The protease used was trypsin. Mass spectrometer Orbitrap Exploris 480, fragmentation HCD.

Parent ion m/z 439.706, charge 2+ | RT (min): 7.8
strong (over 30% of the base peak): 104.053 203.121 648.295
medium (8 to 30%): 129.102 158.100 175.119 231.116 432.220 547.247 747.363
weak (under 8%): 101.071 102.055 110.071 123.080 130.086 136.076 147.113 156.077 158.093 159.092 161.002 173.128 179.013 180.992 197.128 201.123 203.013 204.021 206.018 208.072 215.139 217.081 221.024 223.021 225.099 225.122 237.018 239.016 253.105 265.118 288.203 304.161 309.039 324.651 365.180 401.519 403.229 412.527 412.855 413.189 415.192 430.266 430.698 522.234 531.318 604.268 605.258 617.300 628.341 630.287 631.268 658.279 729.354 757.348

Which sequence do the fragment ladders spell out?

The precursor, m/z 439.706 with charge state 2+, has neutral mass 877.397 Da.

Stepping through the y ions from the C-terminus, beginning from water plus a proton (19.018):
y1 175.119: +156.101 = R
y2 304.161: +129.042 = E
y3 432.220: +128.059 = Q
y4 547.247: +115.027 = D
y5 648.295: +101.048 = T
y6 747.363: +99.068 = V
The whole peptide (MH+) lies 131.04 above the last y ion, matching M

This spectrum was matched to MVTDQER, which has a computed mass of 877.396 Da.

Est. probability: 99%
Annotation: imm(Q) 101.071, imm(E) 102.055, imm(M) 104.053, y1-NH3+ 158.093, internal-VT-CO 173.128, y1+ 175.119, internal-VT 201.123, a2+ 203.121, internal-TD 217.081, b2+ 231.116, y2+ 304.161, y5++ 324.651, y6-H2O++ 365.180, y3-NH3+ 415.192, precursor-H2O++ 430.698, y3+ 432.220, y4+ 547.247, y5-H2O+ 630.287, y5-NH3+ 631.268, y5+ 648.295, y6-H2O+ 729.354, y6+ 747.363